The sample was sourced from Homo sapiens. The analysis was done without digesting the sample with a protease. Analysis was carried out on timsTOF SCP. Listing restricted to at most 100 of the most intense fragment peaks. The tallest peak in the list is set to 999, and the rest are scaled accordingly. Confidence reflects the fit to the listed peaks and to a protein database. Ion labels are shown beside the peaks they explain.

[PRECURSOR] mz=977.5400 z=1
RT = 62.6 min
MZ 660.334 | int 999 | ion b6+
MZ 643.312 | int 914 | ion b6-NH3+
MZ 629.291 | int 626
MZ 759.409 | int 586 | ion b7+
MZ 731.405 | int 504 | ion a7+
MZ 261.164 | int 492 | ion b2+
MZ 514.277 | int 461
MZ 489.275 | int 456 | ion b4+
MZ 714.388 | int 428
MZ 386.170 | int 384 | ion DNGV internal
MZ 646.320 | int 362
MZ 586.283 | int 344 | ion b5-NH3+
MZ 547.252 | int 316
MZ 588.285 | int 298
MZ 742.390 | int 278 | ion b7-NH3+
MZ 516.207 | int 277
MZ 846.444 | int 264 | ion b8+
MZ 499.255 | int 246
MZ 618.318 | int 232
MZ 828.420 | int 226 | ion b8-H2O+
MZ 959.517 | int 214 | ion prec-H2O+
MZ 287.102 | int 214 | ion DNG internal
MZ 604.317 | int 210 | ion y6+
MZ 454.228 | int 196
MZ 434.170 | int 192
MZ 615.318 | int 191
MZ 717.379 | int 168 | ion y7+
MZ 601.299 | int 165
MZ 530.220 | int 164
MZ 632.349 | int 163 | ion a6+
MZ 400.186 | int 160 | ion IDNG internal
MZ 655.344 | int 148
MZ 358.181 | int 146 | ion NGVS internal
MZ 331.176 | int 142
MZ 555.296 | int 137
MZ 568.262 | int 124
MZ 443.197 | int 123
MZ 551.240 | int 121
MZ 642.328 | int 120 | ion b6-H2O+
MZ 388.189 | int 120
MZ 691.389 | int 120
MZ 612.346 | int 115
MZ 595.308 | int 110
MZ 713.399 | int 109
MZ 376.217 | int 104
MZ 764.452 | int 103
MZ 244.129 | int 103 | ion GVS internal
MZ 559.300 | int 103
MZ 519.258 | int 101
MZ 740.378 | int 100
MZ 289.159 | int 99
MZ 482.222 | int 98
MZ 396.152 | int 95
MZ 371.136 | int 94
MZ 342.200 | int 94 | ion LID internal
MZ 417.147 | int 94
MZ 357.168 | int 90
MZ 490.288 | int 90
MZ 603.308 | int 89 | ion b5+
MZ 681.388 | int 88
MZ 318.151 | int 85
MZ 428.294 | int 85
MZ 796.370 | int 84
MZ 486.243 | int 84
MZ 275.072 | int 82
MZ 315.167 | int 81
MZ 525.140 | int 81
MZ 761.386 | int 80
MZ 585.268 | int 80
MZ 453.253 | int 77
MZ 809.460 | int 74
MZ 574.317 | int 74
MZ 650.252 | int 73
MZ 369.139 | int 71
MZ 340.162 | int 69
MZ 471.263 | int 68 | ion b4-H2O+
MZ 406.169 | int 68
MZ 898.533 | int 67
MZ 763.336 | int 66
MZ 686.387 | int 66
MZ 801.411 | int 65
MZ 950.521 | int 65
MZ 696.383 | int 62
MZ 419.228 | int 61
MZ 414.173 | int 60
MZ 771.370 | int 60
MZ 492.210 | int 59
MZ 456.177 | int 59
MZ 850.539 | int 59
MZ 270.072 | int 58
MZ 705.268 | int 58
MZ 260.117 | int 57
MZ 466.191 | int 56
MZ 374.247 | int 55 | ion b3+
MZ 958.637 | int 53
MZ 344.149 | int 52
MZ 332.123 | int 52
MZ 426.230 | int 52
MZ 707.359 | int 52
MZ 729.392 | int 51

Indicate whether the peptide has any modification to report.
No modification to report.

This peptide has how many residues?
Length: 9 residues.

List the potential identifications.
* FLIDNGVSL | very strong